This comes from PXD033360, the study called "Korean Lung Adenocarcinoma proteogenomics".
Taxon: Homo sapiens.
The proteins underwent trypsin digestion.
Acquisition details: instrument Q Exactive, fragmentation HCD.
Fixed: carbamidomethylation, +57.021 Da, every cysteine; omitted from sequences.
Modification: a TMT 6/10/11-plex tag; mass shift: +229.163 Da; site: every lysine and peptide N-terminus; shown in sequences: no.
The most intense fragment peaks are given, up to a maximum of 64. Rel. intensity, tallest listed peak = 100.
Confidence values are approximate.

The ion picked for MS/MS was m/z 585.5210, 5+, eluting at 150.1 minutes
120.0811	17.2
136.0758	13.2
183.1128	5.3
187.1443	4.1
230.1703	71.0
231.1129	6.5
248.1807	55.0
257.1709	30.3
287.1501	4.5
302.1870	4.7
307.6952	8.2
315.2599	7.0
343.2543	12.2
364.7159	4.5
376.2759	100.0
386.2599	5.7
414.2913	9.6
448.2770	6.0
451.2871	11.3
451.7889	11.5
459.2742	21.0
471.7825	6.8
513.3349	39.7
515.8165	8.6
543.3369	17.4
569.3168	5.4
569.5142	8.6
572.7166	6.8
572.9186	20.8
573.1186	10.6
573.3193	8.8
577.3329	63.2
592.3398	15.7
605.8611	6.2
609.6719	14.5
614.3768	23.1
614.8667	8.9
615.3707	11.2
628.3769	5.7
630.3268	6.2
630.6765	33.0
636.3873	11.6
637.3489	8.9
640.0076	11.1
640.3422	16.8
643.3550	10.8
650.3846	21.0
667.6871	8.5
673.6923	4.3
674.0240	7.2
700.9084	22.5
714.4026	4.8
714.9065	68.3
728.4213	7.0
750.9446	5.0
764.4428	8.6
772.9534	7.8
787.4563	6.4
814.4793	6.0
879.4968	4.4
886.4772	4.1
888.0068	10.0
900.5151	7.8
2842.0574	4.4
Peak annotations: y1 = 376.2759, y2 = 513.3349, y2^2+ = 257.1709, y3^2+ = 307.6952, y4 = 728.4213, y4^2+ = 364.7159, y6^2+ = 471.7825, b1 = 343.2543, b2 = 414.2913, b3 = 543.3369, b4 = 614.3768, b6^2+ = 459.2742, b7^2+ = 515.8165, b9^2+ = 614.8667, b10^2+ = 650.3846, b11^2+ = 714.9065, b12^2+ = 764.4428, b6-NH3 = 900.5151, b9-H2O^2+ = 605.8611, a1 = 315.2599, parent-CH4SO^5+ = 572.7166, imm(F) = 120.0811, intact tag = 230.1703, parent-CH4SO^5+ 13C = 572.9186, parent-CH4SO^5+ 13C2 = 573.1186, parent-CH4SO^5+ 13C3 = 573.3193, b9^2+ 13C = 615.3707
Peptide candidates:
1. IAEAFRLPTAEVM(+15.99)FCTLNTHK | 0.90
Modifications: oxidation on M13; Formula: C125[13C]8H213N31[15N]2O36S2; Calculated mass: 2922.5502 Da; Mass error: +6.3 ppm; Explained intensity: 56%; Protein's organism: Homo sapiens; Neutral mass: 2922.569 Da; Stretches of unproven order: F5-R6, P8-T9, M13-C15, T16-L17